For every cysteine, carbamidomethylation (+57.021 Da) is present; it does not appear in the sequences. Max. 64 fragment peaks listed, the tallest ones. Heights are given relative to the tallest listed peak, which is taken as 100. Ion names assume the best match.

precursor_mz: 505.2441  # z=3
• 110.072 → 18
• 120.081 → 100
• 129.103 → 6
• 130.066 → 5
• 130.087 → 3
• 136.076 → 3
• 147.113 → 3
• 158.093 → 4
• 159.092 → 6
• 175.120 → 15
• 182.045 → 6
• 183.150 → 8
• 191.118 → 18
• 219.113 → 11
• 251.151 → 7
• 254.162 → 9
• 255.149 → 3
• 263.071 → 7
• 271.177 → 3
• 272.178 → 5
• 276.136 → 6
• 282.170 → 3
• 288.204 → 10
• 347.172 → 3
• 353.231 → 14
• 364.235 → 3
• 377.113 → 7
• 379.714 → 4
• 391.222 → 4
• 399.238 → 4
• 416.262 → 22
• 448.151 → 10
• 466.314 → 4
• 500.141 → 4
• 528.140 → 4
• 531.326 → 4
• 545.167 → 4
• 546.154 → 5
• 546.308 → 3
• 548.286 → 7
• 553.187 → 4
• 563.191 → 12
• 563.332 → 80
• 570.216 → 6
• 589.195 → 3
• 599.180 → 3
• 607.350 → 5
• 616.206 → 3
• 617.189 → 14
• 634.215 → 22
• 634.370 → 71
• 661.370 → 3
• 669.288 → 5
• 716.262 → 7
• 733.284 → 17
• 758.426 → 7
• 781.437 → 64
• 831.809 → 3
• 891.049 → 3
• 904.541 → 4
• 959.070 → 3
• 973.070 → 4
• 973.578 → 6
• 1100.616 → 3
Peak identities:
120.08 imm. F
563.33 y4
634.37 y5
781.44 y6
634.22 b6
416.26 y3
191.12 internal FA-CO
733.28 b7
175.12 y1
617.19 b6-NH3
219.11 internal FA
448.15 b4
288.20 y2
377.11 b3
716.26 b7-NH3
263.07 b2
276.14 internal FQ
570.22 b6-CH4SO
669.29 b7-CH4SO
546.15 b5-NH3
545.17 b5-H2O
399.24 y3-NH3
158.09 y1-NH3
391.22 y6 2+
271.18 y2-NH3
347.17 internal AFQ
546.31 y4-NH3
282.17 y4 2+
616.21 b6-H2O
Best candidate: DM[Oxidation]NADAVFAFQLR - near certain, 99%
Modifications: oxidation on M2; Theoretical neutral mass: 1512.7031 Da; Backbone bonds with an ion: 10 of 12; Protein match: Bifunctional 3'-phosphoadenosine 5'-phosphosulfate synthase 1 (PAPSS1, O43252); Residues: 409-421; Organism: Homo sapiens; Order not fixed by the main ion series: D1-M2, D5-A6

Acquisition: The sample was taken from Homo sapiens. Digestion enzyme: trypsin. Fragmented by HCD.